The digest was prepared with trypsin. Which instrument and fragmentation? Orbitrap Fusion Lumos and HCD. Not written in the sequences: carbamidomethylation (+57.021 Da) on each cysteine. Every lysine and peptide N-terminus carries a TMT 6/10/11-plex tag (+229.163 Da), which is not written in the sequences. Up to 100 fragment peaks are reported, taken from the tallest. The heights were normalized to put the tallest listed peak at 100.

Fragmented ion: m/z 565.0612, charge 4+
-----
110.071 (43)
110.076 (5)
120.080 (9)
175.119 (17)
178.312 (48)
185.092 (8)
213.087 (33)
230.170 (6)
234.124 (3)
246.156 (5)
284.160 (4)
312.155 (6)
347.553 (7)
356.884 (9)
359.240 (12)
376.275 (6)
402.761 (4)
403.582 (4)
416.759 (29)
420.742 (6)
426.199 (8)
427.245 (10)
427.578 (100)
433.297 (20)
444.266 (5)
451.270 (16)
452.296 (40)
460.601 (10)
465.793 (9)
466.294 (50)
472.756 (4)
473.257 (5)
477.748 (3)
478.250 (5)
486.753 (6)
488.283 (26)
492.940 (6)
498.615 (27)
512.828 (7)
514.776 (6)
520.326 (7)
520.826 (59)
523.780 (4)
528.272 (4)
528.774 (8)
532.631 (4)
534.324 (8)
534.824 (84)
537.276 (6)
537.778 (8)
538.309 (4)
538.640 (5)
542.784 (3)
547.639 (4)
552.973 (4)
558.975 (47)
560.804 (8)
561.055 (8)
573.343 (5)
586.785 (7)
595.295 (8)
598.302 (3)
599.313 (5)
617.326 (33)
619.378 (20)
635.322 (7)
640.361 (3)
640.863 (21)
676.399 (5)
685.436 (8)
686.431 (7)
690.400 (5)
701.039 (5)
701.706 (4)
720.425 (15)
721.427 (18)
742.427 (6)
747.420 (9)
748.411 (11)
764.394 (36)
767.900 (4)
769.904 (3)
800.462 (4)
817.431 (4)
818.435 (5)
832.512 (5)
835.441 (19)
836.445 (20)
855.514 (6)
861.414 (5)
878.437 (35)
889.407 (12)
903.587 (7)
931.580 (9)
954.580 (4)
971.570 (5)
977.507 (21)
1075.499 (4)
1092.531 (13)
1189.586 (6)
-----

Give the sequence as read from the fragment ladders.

The precursor ion (m/z 565.0612, charge 4+) has a neutral mass of 2256.216 Da.

y series | from C-terminus | start H2O + H+ (19.018):
y1 175.119: +156.101 = R
y2 246.156: +71.037 = A
y3 359.240: +113.084 = L/I
y4 488.283: +129.043 = E
y5 617.326: +129.043 = E
y6 764.394: +147.068 = F
y7 878.437: +114.043 = N
y8 977.507: +99.070 = V
y9 1092.531: +115.024 = D
y10 1189.586: +97.055 = P
Beyond the last y ion, up to the whole peptide (MH+): 1067.64 = a stretch of undetermined residues

With a proton (1.007) as the starting point, the b ladder from the N-terminus reads:
b? 832.512: +831.505 = a stretch of undetermined residues
b? 931.580: +99.068 = V

Between the cleavages of b 931.580 and y 1189.586, by the precursor mass: 137.06 = H

These steps get as far as <831.505>VHPDVNFEELAR, leaving the gaps open. Each L may be isoleucine.

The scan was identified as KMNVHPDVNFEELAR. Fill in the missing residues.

The gap of 831.505 is (tmt)-K(tmt)MN, calculated 831.504.
Peptide mass: 2256.209 Da (calculated).

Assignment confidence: firm
Ions assigned: 110.071 is Imm-H | 120.080 is Imm-F | 175.119 is y1 | 185.092 is internal PD-CO | 213.087 is internal PD | 230.170 is cleaved tag | 246.156 is y2 | 312.155 is internal PDV | 356.884 is b5³⁺ | 359.240 is y3 | 416.759 is b3²⁺ | 426.199 is internal PDVN | 427.578 is b7³⁺ | 460.601 is b8³⁺ | 466.294 is b4²⁺ | 488.283 is y4 | 498.615 is b9³⁺ | 534.824 is b5²⁺ | 547.639 is b10³⁺ | 560.804 is p-NH3⁴⁺ | 561.055 is p-NH3⁴⁺ M+1 | 586.785 is y10-NH3²⁺ | 595.295 is y10²⁺ | 599.313 is y5-H2O | 617.326 is y5 | 640.863 is b7²⁺ | 690.400 is b8²⁺ | 747.420 is b9²⁺ | 764.394 is y6 | 832.512 is b3 | 861.414 is y7-NH3 | 878.437 is y7 | 903.587 is a4 | 931.580 is b4 | 977.507 is y8 | 1075.499 is y9-NH3 | 1092.531 is y9 | 1189.586 is y10
Likely interfering peptide: EFELSHTWGK [z=3] - 376.275 is y1 | 433.297 is y2 | 619.378 is y3 | 635.322 is b3 | 720.425 is y4 | 748.411 is b4 | 835.441 is b5